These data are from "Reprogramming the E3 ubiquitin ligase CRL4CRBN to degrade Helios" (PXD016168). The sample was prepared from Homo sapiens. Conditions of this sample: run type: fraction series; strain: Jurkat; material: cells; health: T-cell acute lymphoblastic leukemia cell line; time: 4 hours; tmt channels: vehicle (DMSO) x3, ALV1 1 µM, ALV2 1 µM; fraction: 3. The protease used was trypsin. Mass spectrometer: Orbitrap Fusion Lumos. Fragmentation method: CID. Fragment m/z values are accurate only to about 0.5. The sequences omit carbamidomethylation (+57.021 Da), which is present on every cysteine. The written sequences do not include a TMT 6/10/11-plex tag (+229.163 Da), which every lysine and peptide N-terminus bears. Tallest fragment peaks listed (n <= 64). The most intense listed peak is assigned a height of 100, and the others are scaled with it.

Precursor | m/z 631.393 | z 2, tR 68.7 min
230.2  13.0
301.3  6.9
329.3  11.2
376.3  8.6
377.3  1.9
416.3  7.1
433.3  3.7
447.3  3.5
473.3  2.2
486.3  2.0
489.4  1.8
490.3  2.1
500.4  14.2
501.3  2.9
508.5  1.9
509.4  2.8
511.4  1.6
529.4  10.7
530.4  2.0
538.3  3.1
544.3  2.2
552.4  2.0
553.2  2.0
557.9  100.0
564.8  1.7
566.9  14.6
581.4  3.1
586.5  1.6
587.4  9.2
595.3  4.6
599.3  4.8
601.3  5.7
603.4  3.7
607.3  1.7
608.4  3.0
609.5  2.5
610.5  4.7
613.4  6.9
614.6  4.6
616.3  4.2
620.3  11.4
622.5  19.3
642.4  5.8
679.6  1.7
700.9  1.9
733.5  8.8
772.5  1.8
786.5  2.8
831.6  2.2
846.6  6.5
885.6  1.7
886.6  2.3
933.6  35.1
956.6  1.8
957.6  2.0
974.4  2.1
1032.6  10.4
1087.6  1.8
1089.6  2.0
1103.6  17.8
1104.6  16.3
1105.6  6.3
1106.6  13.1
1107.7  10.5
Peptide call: VSLIKDE
How sure: 85%
Modified residues: only the fixed ones
Elemental formula: C51[13C]8H102N10[15N]2O17
Calculated monoisotopic mass: 1260.7695 Da
Matched intensity: 52%
Precursor neutral mass: 1260.771 Da
Order not fixed by the main ion series: none
Annotation: 620.3 is y3 +KDE | 733.5 is y4 +I | 846.6 is y5 +L | 933.6 is y6 +S | 329.3 is b1 +V | 416.3 is b2 +S | 529.4 is b3 +L | 642.4 is b4 +I | 500.4 is b5++ +K | 557.9 is b6++ +D | 603.4 is y3-NH3 | 511.4 is b3-H2O | 301.3 is a1 | 622.5 is p-H2O++ | 530.4 is b3 isotope